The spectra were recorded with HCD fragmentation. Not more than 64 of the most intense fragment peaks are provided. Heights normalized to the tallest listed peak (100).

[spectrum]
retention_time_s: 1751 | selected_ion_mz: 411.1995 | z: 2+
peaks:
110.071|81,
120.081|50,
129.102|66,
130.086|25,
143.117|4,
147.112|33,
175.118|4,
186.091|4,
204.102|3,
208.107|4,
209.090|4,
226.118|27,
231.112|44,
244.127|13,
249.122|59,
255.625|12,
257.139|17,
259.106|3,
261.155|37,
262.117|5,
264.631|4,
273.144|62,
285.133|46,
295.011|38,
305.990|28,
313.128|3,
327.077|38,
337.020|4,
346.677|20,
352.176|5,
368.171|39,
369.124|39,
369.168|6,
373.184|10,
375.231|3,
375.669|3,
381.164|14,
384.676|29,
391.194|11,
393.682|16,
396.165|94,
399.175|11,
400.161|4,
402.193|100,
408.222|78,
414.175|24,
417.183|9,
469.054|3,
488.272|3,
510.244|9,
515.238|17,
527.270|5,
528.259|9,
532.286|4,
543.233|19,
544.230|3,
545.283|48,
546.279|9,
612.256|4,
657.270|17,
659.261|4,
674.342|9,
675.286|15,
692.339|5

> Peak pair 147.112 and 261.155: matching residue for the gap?
Peak-to-peak difference 114.043; matches asparagine (N), residue mass 114.043.

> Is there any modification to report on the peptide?
Yes. Present: acetylation on the N-terminus.

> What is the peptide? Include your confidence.
1) [Acetyl]-SFHFNK | very strong, 99%

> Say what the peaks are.
parent-H2O++ 402.193; b3-H2O 396.165; immonium H 110.071; y3 408.222; y1-H2O 129.102; y4++ 273.144; a2 249.122; immonium F 120.081; y4 545.283; int(FH) 285.133; y2 261.155; y1 147.112; y1-NH3 130.086; b3 414.175; y5++ 346.677; b4-H2O 543.233; b5-H2O 657.270; int(FH-CO) 257.139; b5 675.286; y2-NH3 244.127; int(HFN) 399.175; y3-NH3 391.194; y4-NH3 528.259; int(FN) 262.117; y4-H2O 527.270; y4-NH3++ 264.631; b2-H2O 259.106